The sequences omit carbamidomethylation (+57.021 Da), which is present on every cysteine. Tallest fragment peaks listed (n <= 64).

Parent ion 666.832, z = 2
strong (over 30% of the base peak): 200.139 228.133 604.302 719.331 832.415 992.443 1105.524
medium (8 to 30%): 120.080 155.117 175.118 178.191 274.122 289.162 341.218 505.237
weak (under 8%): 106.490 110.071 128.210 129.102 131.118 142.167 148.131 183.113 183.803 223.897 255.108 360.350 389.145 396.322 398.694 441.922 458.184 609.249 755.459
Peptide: NLLCLDVSENR
ID confidence: 99%
Other possibilities: none
Molecular formula: C54H93N17O20S
Calculated mass: 1331.6503 Da
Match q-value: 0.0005
Precursor neutral mass: 1331.649 Da
Ions assigned:
y1	175.118
y2	289.162
y4	505.237
y5	604.302
y6	719.331
y7	832.415
y8	992.443
y9	1105.524
b2	228.133
b3	341.218
a2	200.139
internal-LC	274.122
internal-CLD	389.145

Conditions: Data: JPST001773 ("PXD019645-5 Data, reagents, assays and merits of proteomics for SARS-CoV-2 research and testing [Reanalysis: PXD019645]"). The protein sample was treated with trypsin for digestion. Run on Orbitrap Fusion Lumos.